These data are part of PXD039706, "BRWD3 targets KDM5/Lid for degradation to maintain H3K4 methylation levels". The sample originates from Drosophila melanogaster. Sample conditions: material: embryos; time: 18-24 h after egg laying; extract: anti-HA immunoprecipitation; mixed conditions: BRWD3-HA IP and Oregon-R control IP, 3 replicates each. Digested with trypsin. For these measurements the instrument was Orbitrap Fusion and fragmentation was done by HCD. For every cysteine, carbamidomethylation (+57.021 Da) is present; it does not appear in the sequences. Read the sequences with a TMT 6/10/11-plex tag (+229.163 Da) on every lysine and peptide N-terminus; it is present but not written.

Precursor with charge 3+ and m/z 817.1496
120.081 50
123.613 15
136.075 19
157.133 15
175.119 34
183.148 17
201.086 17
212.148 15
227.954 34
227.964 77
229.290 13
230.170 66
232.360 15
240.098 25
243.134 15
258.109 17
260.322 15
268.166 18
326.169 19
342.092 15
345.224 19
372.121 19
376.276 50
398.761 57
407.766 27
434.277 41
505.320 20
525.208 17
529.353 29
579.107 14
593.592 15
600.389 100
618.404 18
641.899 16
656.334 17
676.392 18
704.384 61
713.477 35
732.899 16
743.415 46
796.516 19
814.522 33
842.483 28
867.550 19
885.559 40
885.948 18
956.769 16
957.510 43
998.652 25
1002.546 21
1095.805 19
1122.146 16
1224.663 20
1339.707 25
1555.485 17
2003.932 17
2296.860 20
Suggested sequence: VTVAITALLNGPLDVGNQVVAR
Certainty: near certain, 99%
Share of listed intensity explained: 38%
Backbone bonds with an ion: 12 of 21
Protein match: SD10334p (unc-45, Q960B1)
Position in protein: 404-425
Protein's organism: Drosophila melanogaster
Order taken from the database: V1-V3, L9-N10, G11-L13, G16-V19, V20-A21
Interpreted peaks: 175.12 (y1) | 230.17 (intact tag) | 268.17 (int(GPL)) | 326.17 (int(PLD)) | 345.22 (y3) | 529.35 (b3) | 600.39 (b4) | 713.48 (b5) | 743.42 (y7) | 796.52 (b6-H2O) | 814.52 (b6) | 842.48 (y8) | 867.55 (b7-H2O) | 885.56 (b7) | 957.51 (y9) | 998.65 (b8) | 1224.66 (y12)